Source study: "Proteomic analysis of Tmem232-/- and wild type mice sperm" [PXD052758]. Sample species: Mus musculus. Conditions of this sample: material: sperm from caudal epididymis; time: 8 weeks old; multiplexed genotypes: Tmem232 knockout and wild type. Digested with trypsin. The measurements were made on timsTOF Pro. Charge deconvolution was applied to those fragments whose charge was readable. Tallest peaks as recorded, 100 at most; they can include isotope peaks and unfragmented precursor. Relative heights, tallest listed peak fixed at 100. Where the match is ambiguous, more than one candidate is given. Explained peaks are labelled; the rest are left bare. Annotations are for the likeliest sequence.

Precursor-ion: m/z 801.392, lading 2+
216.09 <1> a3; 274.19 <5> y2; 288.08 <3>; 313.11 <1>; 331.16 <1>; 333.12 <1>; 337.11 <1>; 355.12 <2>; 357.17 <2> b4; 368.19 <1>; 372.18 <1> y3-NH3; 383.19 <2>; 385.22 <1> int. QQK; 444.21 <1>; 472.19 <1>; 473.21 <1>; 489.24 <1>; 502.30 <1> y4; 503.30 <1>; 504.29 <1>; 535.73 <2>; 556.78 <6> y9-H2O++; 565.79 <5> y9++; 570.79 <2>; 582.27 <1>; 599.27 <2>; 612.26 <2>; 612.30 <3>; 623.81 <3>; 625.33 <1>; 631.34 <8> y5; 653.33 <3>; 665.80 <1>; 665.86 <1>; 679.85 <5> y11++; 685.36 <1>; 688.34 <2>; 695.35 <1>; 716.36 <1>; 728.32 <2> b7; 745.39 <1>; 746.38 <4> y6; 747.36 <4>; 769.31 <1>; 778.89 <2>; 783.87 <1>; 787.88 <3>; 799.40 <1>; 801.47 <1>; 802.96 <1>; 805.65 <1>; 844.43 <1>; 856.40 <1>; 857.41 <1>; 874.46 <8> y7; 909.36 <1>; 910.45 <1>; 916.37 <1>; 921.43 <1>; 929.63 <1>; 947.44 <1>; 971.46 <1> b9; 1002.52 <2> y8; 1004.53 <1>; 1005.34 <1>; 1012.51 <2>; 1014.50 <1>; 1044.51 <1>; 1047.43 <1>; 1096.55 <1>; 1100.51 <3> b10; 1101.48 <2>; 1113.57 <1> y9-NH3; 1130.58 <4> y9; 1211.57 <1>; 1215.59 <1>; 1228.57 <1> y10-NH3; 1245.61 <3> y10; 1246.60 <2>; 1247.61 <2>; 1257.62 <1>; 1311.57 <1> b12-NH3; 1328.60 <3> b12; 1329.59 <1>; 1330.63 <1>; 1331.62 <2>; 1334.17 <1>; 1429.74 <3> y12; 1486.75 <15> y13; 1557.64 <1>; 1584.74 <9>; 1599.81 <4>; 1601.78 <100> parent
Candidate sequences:
1. N[Deamidated]GALDQQKDELDVR - 99%
PTMs: deamidation on N1 | Chemical formula: C65H108N20O27 | Explained intensity: 65% | From protein: Nucleoprotein TPR (Tpr, F6ZDS4) | Residues whose order the peaks leave open: L11-D12, V13-R14